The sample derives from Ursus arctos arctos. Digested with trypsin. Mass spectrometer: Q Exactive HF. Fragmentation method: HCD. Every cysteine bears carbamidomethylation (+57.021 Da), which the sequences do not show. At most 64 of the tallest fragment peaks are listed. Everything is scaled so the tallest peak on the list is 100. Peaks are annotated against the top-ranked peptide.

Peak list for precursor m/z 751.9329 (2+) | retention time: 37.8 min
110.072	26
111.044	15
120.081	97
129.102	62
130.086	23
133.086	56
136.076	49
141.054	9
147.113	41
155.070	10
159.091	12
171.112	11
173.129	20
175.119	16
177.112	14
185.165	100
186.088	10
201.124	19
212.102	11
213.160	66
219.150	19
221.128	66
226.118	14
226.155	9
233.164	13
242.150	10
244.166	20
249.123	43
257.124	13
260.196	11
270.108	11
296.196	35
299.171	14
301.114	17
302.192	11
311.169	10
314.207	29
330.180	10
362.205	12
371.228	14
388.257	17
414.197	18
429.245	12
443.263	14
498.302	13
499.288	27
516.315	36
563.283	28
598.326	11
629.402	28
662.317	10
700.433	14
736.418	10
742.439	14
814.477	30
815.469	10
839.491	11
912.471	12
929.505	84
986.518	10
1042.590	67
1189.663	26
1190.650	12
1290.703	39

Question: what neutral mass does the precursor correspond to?
From (m/z − 1.00728) × 2 we get 1501.851 Da.

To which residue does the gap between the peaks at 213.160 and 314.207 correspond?
Peak-to-peak difference 101.047; matches threonine (T), residue mass 101.048.

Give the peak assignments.
  147.113 y1 +K
  260.196 y2 +L
  388.257 y3 +Q
  516.315 y4 +Q
  629.402 y5 +I
  700.433 y6 +A
  814.477 y7 +N
  929.505 y8 +D
  1042.590 y9 +I
  1189.663 y10 +F
  1290.703 y11 +T
  213.160 b2 +LV
  314.207 b3 +T
  129.102 y1-18
  130.086 y1-17
  371.228 y3-17
  498.302 y4-18
  499.288 y4-17
  912.471 y8-17
  296.196 b3-18
  443.263 b4-18
  185.165 a2
  173.129 int(VT-28)
  186.088 int(NA)
  201.124 int(VT)
  221.128 int(TF-28)
  242.150 int(IQ)
  249.123 int(TF)
  257.124 int(QQ)
  299.171 int(NAI)
  301.114 int(DNA)
  362.205 int(TFI)
  414.197 int(IDNA)
  120.081 imm(F)

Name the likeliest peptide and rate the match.
LVTFIDNAIQQLK
Confidence: almost certain